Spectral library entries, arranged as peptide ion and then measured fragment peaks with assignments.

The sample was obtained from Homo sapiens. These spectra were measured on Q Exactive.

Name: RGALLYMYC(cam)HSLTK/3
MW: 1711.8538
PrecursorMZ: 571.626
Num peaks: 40
120.08 10
129.10 16 y1-H2O
130.09 12 y1-NH3
133.04 6 C(cam) immonium
136.07 6
136.08 100 Y immonium
147.11 18 y1
175.12 7
200.14 6
228.13 20
230.11 15
248.16 9 y2
249.16 13 internal LY-CO
267.12 10
277.16 8 internal LY
398.25 27 b4
448.28 12 y4
454.72 8 y7²⁺
483.34 14 a5
511.33 53 b5
549.73 6
585.34 9 y5
646.40 13 a6
667.82 7 b11-H2O²⁺
668.31 8 b11-NH3²⁺
674.41 37 b6
676.82 6 b11²⁺
677.31 6 b11²⁺ iso1
745.37 17 y6
753.35 7
777.45 7 a7
785.38 6
802.41 12
805.44 23 b7
866.44 13
908.42 20 y7
915.49 13
968.50 7 b8
1039.47 12 y8
1128.52 5 b9
Est. probability: 99%